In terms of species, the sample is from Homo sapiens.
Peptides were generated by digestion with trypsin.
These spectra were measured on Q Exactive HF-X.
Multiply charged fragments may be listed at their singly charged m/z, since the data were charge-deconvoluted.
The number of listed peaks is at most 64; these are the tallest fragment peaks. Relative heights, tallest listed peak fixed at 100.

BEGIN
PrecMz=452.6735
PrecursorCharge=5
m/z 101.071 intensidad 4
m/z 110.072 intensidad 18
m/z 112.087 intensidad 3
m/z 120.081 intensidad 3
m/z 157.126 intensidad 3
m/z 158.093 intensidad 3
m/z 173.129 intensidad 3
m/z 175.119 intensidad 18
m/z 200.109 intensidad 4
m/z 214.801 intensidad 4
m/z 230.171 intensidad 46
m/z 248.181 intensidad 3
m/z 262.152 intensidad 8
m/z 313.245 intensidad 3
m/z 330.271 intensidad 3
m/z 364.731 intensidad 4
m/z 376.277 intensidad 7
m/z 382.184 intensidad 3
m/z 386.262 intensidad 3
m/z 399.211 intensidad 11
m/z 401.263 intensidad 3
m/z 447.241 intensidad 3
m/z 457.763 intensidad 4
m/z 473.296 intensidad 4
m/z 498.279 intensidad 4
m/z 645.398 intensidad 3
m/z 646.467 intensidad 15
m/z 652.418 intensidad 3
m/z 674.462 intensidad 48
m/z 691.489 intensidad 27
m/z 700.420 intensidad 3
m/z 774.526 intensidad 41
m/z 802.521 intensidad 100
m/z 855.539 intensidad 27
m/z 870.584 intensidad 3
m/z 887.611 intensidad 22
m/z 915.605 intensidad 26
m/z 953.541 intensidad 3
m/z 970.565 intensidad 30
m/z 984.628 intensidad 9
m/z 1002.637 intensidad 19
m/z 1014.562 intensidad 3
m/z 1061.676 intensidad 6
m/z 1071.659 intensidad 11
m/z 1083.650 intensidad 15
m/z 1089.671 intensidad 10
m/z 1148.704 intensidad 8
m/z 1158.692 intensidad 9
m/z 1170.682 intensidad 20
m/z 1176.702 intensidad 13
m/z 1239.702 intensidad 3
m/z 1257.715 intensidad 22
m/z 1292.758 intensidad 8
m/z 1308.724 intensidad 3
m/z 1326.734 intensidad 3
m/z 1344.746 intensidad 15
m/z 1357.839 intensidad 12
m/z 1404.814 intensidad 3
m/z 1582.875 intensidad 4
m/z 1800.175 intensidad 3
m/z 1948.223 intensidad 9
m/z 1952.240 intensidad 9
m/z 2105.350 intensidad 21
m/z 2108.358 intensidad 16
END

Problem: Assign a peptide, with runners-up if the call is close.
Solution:
#1 [TMT6plex]-SK[TMT6plex]QISSSLDK[TMT6plex]VHSR [high]

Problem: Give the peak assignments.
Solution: 101.071 = imm. Q; 110.072 = imm. H; 112.087 = imm. R-NH3; 158.093 = y1-NH3; 175.119 = y1; 200.109 = y3++; 230.171 = cleaved tag; 262.152 = y2; 382.184 = y3-NH3; 399.211 = y3; 473.296 = internal DK[TMT6plex]; 498.279 = y4; 645.398 = b8++; 646.467 = a2; 674.462 = b2; 774.526 = a3; 802.521 = b3; 855.539 = y5; 887.611 = a4; 915.605 = b4; 953.541 = y6-NH3; 970.565 = y6; 984.628 = b5-H2O; 1002.637 = b5; 1061.676 = a6; 1071.659 = b6-H2O; 1083.650 = y7; 1089.671 = b6; 1148.704 = a7; 1158.692 = b7-H2O; 1170.682 = y8; 1176.702 = b7; 1239.702 = y9-H2O; 1257.715 = y9; 1326.734 = y10-H2O; 1344.746 = y10; 1404.814 = b9

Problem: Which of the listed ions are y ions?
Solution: y1, y2, y3, y4, y5, y6, y7, y8, y9 and y10.